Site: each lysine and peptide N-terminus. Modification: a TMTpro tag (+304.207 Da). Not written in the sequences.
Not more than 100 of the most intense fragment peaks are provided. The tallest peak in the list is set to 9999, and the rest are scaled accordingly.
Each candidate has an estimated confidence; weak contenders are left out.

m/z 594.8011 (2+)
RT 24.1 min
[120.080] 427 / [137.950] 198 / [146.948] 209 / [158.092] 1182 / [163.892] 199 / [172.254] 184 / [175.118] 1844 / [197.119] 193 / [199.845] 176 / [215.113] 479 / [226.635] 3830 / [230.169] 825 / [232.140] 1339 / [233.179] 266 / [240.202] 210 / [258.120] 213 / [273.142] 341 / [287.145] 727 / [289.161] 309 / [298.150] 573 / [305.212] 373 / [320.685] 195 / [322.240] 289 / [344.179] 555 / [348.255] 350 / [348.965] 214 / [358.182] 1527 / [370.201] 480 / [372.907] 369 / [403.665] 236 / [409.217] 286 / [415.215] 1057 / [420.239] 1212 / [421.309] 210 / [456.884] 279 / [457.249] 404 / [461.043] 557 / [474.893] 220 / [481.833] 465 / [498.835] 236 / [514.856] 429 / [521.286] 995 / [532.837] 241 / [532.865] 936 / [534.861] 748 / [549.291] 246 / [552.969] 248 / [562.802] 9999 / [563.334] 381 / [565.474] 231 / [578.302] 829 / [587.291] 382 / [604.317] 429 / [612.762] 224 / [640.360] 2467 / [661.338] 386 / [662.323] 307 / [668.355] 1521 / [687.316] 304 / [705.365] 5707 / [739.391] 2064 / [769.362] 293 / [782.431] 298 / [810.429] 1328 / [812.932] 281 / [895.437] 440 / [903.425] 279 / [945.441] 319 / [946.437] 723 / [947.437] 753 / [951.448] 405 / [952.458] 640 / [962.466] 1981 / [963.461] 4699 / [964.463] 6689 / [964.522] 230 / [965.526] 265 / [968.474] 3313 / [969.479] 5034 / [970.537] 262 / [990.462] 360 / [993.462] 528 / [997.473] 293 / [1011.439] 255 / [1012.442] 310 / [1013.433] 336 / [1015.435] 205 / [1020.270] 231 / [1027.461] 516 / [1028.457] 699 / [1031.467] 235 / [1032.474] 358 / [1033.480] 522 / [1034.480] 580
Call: DTFAAM(ox)GR
Est. probability: 0.99
Molecular formula: C44[13C]7H82N12[15N]2O16S; Calculated monoisotopic mass: 1187.5929 Da; Backbone bonds with an ion: 7 of 7
Identified fragments:
ion	m/z
p-CH4SO^2	562.802
y7-CH4SO	705.365
a3	640.360
b4	739.391
y1	175.118
b3	668.355
y2	232.140
b5	810.429
b1	420.239
y1-NH3	158.092
b2	521.286
y2-NH3	215.113
y6-CH4SO	604.317
F immonium	120.080
y5-CH4SO	457.249
cleaved tag	305.212
a5	782.431
y7	769.362

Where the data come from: The sample analysed here came from Mus musculus. Sample conditions: material: tibialis anterior muscle; fraction: 54. Digestion enzyme: trypsin. The fragmentation method was HCD, and the measurements were made on Orbitrap Exploris 480.